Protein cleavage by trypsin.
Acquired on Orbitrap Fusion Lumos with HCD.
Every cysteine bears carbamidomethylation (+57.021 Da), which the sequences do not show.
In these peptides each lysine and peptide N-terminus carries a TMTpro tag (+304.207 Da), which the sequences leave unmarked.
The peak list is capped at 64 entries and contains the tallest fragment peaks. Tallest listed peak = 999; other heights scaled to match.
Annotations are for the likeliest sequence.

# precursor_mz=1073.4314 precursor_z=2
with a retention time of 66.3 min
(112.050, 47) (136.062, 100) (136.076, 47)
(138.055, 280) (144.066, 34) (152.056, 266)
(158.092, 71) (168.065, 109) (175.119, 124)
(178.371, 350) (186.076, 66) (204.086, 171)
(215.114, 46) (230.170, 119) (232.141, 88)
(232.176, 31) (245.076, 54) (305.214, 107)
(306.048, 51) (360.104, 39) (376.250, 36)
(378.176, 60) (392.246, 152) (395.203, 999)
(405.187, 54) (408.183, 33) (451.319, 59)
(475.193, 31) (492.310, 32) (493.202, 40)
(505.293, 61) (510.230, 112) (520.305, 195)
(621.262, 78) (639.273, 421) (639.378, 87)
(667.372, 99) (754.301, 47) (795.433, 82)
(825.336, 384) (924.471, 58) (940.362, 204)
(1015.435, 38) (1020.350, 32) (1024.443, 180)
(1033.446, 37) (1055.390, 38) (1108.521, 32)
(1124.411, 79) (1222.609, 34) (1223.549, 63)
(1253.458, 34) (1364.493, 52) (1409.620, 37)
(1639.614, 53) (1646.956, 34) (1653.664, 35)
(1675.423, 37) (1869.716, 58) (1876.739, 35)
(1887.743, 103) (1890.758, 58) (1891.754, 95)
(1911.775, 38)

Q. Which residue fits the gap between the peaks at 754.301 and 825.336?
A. Here the gap is 71.035, a match for alanine (A) with its residue mass of 71.037.

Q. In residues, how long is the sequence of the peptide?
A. The peptide has 15 residues.

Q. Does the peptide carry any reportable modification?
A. Yes, it has phosphorylation on S6.

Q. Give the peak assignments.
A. 175.119 [y1]; 232.141 [y2]; 395.203 [y3]; 510.230 [y4]; 639.273 [y5]; 754.301 [y6]; 825.336 [y7]; 940.362 [y8]; 1055.390 [y9]; 392.246 [b1]; 520.305 [b2]; 667.372 [b3]; 795.433 [b4]; 924.471 [b5]; 158.092 [y1-NH3]; 215.114 [y2-NH3]; 378.176 [y3-NH3]; 493.202 [y4-NH3]; 621.262 [y5-H2O]; 1124.411 [y10-H3PO4]; 1253.458 [y11-H3PO4]; 1108.521 [b7-H3PO4]; 1223.549 [b8-H3PO4]; 1409.620 [b10-H3PO4]; 492.310 [a2]; 639.378 [a3]; 1024.443 [parent-H3PO4(2+)]; 245.076 [internal DE]; 360.104 [internal DED]; 136.076 [imm Y]; 305.214 [cleaved tag]

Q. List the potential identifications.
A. SQFQES(ph)DDADEDYGR
Certainty: high, 99%
Runners-up: none close